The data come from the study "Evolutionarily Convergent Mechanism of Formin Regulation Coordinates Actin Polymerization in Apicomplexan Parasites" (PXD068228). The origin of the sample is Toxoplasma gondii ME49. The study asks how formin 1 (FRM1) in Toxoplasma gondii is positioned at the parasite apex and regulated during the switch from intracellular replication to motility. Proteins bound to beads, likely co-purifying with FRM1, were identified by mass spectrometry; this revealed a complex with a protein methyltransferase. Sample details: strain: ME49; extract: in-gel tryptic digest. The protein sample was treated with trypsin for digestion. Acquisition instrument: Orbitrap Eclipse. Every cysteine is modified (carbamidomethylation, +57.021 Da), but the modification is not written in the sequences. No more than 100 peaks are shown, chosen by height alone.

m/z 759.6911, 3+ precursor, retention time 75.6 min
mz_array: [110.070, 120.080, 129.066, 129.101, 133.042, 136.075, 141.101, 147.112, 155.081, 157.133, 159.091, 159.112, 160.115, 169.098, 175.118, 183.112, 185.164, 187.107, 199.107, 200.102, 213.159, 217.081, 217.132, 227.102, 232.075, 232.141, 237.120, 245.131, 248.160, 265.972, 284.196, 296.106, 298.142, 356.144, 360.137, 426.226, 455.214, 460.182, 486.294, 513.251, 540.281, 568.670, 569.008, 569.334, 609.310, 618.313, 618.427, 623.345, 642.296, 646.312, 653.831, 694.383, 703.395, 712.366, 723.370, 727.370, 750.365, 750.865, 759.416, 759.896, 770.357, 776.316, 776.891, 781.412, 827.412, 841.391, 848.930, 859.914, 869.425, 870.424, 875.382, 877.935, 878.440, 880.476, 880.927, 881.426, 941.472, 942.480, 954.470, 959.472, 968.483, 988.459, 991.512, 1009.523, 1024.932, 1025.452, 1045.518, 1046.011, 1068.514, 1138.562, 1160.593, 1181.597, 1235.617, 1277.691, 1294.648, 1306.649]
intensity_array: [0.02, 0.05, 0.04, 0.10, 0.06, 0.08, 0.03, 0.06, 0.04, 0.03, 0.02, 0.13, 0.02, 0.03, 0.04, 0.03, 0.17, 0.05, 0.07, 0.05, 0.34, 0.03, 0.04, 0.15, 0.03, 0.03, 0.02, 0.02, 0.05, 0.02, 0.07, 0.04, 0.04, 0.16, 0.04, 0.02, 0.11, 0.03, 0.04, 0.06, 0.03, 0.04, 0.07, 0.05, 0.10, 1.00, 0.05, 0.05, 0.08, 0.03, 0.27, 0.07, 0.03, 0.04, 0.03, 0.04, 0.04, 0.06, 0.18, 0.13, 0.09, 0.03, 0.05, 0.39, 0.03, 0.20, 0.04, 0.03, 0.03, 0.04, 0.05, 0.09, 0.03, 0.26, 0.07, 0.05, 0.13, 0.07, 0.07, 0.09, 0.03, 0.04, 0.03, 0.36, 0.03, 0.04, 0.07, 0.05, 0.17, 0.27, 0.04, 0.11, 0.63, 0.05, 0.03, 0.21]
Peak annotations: 175.118 y1 +R; 426.226 y3 +HN; 513.251 y4 +S; 642.296 y5 +E; 770.357 y6 +Q; 841.391 y7 +A; 954.470 y8 +L; 1068.514 y9 +N; 1181.597 y10 +L; 712.366 y12^2+ +EL; 776.891 y13^2+ +E; 827.412 y14^2+ +T; 877.935 y15^2+ +T; 959.472 y16^2+ +Y; 129.066 b2 +AG; 200.102 b3 +A; 360.137 b4 +C; 869.425 y15-NH3^2+; 110.070 imm. H; 133.042 imm. C(cam); 136.075 imm. Y; 878.440 y15^2+ 13C
Match: AGACYTTEELLNLAQESHNR
Match confidence: near certain
Mods: only the fixed ones | Formula: C94H149N29O35S | Mass error: +1.0 ppm | Intensity explained: 17% | Bonds covered: 16 of 19 | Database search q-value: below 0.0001 | Protein: Uncharacterized protein (TGME49_290650, S8F073) | Residues: 444-463 | Protein's organism: Toxoplasma gondii | Stretches of unproven order: A1-G2, E9-L10, H18-N19